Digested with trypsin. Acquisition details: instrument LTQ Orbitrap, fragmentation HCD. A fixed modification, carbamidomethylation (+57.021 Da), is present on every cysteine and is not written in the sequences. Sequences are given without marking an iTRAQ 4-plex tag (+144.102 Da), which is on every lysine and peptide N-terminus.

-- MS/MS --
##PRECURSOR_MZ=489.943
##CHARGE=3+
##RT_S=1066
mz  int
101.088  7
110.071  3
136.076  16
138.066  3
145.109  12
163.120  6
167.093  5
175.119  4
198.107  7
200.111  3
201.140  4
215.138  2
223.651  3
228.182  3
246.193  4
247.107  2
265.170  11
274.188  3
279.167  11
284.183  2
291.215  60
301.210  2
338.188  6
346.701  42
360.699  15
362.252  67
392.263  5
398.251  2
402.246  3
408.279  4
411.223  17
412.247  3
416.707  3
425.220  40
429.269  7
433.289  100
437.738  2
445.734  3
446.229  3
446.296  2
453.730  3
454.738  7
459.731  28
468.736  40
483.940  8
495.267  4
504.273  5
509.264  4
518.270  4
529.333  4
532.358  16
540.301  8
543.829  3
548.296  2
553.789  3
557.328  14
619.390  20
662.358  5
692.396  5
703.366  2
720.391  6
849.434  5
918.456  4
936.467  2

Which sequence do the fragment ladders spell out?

The neutral mass of the precursor (m/z 489.943, 3+) is 1466.807 Da.

y ladder as read from the C-terminus, with water plus a proton (19.018) as the base:
y1 291.215: +272.197 = K(+144.10)
y2 362.252: +71.037 = A
y3 433.289: +71.037 = A
y4 532.358: +99.069 = V
y5 619.390: +87.032 = S
Subtracting the last y ion from MH+: 848.42 = a gap, not read here

From the N-terminus, the b series, with one proton (1.007) as its origin:
b1 301.210: +300.203 = R with the terminal +144.10
b2 429.269: +128.059 = Q
b3 557.328: +128.059 = Q
b4 720.391: +163.063 = Y
b5 849.434: +129.043 = E
b6 936.467: +87.033 = S

Peptide matched to the spectrum: RQQYESVAAK, computed mass 1466.809 Da.

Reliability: 0.99
Assignments: 291.215 [y1]; 362.252 [y2]; 433.289 [y3]; 532.358 [y4]; 619.390 [y5]; 301.210 [b1]; 429.269 [b2]; 215.138 [b2 2+]; 557.328 [b3]; 279.167 [b3 2+]; 720.391 [b4]; 360.699 [b4 2+]; 849.434 [b5]; 425.220 [b5 2+]; 936.467 [b6]; 468.736 [b6 2+]; 518.270 [b7 2+]; 553.789 [b8 2+]; 274.188 [y1-NH3]; 412.247 [b2-NH3]; 540.301 [b3-NH3]; 703.366 [b4-NH3]; 416.707 [b5-NH3 2+]; 918.456 [b6-H2O]; 459.731 [b6-H2O 2+]; 509.264 [b7-H2O 2+]; 529.333 [a3]; 692.396 [a4]; 483.940 [parent-H2O 3+]; 136.076 [imm(Y)]; 145.109 [whole tag]